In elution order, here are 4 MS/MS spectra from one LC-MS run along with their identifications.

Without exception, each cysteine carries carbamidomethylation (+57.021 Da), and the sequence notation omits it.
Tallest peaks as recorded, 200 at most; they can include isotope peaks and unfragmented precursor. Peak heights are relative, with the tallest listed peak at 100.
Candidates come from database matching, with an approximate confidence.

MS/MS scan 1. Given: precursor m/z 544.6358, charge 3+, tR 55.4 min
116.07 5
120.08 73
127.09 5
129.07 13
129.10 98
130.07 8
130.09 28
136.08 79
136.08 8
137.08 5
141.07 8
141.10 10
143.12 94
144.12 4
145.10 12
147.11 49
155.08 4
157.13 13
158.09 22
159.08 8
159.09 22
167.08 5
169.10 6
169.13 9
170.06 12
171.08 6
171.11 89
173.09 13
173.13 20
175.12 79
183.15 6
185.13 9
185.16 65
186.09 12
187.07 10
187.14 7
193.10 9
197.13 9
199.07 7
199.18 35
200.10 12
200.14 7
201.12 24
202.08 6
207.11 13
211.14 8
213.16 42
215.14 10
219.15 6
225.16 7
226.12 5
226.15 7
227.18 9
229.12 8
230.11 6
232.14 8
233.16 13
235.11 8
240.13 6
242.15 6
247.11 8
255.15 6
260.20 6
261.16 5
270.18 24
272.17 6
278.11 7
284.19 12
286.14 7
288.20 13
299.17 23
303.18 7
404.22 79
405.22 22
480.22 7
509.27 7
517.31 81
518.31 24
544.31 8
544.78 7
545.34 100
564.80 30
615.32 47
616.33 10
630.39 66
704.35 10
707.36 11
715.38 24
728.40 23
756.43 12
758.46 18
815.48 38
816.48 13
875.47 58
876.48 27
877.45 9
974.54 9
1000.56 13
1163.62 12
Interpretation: AVVAQYNAGQLITQR (near certain)
Modifications: none
Cleavages seen: 11 of 14
Source protein: Prohibitin (PANT1444_LOCUS11121, A0A7S0EQP5)
Residues: 125-139
Residues whose order the peaks leave open: A1-V2, A4-Q5, N7-A8
Fragment matches: 175.12 [y1] | 303.18 [y2] | 404.22 [y3] | 517.31 [y4] | 630.39 [y5] | 758.46 [y6] | 815.48 [y7] | 1000.56 [y9] | 1163.62 [y10] | 171.11 [b2] | 270.18 [b3] | 158.09 [y1-NH3] | 615.32 [b6-NH3] | 143.12 [a2] | 129.07 [int(AG)] | 186.09 [int(NA)] | 187.14 [int(IT-CO)] | 197.13 [int(IT-H2O)] | 199.18 [int(LI-CO)] | 200.10 [int(AQ)] | 215.14 [int(IT)] | 227.18 [int(LI)] | 230.11 [int(TQ)] | 242.15 [int(QL)] | 278.11 [int(YN)] | 299.17 [int(VAQ)] | 136.08 [immonium Y] | 137.08 [immonium Y isotope] | 144.12 [a2 isotope] | 405.22 [y3 isotope] | 518.31 [y4 isotope] | 616.33 [b6-NH3 isotope] | 816.48 [y7 isotope]

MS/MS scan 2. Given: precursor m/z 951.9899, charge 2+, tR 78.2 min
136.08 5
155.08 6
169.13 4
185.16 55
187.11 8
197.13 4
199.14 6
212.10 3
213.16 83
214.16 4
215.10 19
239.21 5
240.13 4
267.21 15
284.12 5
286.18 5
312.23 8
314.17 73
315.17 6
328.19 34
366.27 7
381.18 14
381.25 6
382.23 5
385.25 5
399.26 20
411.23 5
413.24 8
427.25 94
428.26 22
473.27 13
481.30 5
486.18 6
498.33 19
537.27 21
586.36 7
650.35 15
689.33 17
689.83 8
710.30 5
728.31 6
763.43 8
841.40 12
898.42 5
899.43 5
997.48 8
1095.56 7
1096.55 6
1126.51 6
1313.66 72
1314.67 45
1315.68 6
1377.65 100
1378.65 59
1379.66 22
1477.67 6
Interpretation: VLVDVPGESDELLGVM(ox)SK (very likely)
Modifications: oxidation on M16
Cleavages seen: 8 of 17
Source protein: Translation initiation factor IF-3 (PANT1444_LOCUS15482, A0A7S0F4E2)
Residues: 90-107
Residues whose order the peaks leave open: V1-L2, P6-E11, G14-V15, M16-K18
Fragment matches: 381.18 [y3] | 537.27 [y5] | 650.35 [y6] | 763.43 [y7] | 1377.65 [y13] | 689.33 [y13++] | 213.16 [b2] | 312.23 [b3] | 427.25 [b4] | 473.27 [y5-CH4SO] | 586.36 [y6-CH4SO] | 1313.66 [y13-CH4SO] | 185.16 [a2] | 399.26 [a4] | 155.08 [int(PG)] | 169.13 [int(VP-CO)] | 187.11 [int(VD-CO)] | 197.13 [int(VP)] | 215.10 [int(VD)] | 284.12 [int(PGE)] | 314.17 [int(VDV)] | 328.19 [int(LVD)] | 411.23 [int(VDVP)] | 413.24 [int(ELLG)] | 486.18 [int(PGESD)] | 214.16 [b2 isotope] | 315.17 [int(VDV) isotope] | 428.26 [b4 isotope] | 689.83 [y13++ isotope] | 1314.67 [y13-CH4SO isotope] | 1378.65 [y13 isotope] | 1379.66 [y13 2nd isotope]

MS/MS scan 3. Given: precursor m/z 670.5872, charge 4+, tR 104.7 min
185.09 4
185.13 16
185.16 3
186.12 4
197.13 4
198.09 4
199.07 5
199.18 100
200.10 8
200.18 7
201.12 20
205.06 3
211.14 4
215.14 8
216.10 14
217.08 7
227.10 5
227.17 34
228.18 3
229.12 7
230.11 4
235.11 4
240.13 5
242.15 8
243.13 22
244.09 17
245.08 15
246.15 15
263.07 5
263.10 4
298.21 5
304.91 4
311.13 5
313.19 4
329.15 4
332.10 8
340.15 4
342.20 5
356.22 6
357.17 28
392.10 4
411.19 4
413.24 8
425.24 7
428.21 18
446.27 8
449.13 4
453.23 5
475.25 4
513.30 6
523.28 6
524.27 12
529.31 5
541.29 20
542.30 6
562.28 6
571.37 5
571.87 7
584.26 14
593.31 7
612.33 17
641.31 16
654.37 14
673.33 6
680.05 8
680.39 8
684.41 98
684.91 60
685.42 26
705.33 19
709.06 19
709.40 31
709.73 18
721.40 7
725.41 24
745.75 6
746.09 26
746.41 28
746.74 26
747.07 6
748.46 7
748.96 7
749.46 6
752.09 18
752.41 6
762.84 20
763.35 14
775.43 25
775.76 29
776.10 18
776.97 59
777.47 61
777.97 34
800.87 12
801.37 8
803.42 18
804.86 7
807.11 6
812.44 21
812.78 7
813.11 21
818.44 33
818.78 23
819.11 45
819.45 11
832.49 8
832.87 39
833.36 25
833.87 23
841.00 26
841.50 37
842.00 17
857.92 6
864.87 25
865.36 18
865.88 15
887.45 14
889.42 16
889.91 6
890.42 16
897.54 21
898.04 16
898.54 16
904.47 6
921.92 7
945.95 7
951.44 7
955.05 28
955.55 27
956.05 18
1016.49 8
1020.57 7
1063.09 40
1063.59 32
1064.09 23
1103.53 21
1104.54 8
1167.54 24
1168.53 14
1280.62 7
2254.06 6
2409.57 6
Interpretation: ALQDIIAILGM(ox)DELSEDDKM(ox)TVAR (near certain)
Modifications: oxidation on M11 and oxidation on M20
Cleavages seen: 16 of 23
Source protein: ATP synthase subunit beta (PANT1444_LOCUS20575, A0A7S0I4T9)
Residues: 400-423
Residues whose order the peaks leave open: A1-L2, G10-M11, S15-E16, T21-V22, A23-R24
Fragment matches: 246.15 [y2] | 446.27 [y4] | 593.31 [y5] | 721.40 [y6] | 951.44 [y8] | 1167.54 [y10] | 584.26 [y10++] | 1280.62 [y11] | 705.33 [y12++] | 762.84 [y13++] | 864.87 [y15++] | 185.13 [b2] | 313.19 [b3] | 428.21 [b4] | 541.29 [b5] | 654.37 [b6] | 725.41 [b7] | 529.31 [y5-CH4SO] | 887.45 [y8-CH4SO] | 1016.49 [y9-CH4SO] | 1103.53 [y10-CH4SO] | 673.33 [y12-CH4SO++] | 832.87 [y15-CH4SO++] | 411.19 [b4-NH3] | 523.28 [b5-H2O] | 524.27 [b5-NH3] | 513.30 [a5] | 542.30 [b5 isotope] | 763.35 [y13++ isotope] | 833.36 [y15-CH4SO++ isotope] | 833.87 [y15-CH4SO++ 2nd isotope] | 1168.53 [y10 isotope]

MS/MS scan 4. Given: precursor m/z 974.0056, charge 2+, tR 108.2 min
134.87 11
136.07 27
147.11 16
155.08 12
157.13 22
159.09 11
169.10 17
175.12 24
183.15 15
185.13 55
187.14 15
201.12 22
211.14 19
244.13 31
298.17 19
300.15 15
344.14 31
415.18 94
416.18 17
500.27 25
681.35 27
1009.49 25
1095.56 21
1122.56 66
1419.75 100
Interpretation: ALDDLPTVLDNVFASTAGK (very likely)
Modifications: none
Cleavages seen: 8 of 18
Residues whose order the peaks leave open: A1-L2, P6-V8, D10-V12, F13-G18
Fragment matches: 147.11 [y1] | 681.35 [y7] | 1009.49 [y10] | 1122.56 [y11] | 1419.75 [y14] | 185.13 [b2] | 300.15 [b3] | 415.18 [b4] | 157.13 [a2] | 183.15 [int(LP-CO)] | 201.12 [int(TV)] | 211.14 [int(LP)] | 298.17 [int(PTV)] | 344.14 [int(LDD)] | 416.18 [b4 isotope]

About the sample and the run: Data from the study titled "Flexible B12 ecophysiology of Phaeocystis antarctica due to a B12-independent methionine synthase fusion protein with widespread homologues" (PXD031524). The sample was obtained from Phaeocystis antarctica. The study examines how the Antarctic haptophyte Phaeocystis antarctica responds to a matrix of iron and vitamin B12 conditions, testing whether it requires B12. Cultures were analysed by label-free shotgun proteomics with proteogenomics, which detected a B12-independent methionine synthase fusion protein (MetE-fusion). The protein sample was treated with trypsin for digestion. Spectra were acquired on Q Exactive.